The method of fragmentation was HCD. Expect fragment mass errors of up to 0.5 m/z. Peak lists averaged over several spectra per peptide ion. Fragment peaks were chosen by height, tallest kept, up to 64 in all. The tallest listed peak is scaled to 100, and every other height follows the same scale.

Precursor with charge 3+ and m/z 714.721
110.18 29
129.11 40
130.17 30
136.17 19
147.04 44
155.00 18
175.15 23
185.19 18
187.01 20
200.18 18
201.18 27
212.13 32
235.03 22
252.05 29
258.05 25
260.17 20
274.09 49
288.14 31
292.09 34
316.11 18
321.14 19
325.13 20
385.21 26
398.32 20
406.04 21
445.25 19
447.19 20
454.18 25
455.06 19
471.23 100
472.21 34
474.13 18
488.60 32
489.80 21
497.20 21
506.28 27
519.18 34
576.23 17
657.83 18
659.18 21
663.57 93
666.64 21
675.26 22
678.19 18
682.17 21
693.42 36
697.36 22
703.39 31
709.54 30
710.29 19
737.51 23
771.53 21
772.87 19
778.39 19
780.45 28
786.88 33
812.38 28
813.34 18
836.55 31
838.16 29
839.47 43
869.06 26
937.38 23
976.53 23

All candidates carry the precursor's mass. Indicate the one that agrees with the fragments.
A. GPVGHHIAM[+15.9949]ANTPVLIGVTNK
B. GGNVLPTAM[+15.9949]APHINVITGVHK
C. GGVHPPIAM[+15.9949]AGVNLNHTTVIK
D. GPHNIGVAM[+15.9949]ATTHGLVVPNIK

Candidate D, GPHNIGVAM[+15.9949]ATTHGLVVPNIK. Looking at matched b and y ions, we get 6 for A, 2 for B, 5 for C and 19 for D.

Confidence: very strong
Annotation: y(1)-H2O at 129.11 | y(1) at 147.04 | b(2) at 155.00 | y(2) at 260.17 | b(3)-H2O at 274.09 | b(3) at 292.09 | b(4) at 406.04 | b(9)(2+) at 447.19 | y(4)-NH3 or b(14)(3+) at 454.18 | y(4) at 471.23 | y(4) isotope at 472.21 | b(5) at 519.18 | b(6) at 576.23 | y(19)(3+) at 663.57 | b(7) at 675.26 | b(15)(2+) at 737.51 | b(16)(2+) at 786.88 | y(16)(2+) at 812.38 | b(17)(2+) at 836.55 | y(8) at 839.47 | y(17)(2+) at 869.06 | y(9) at 976.53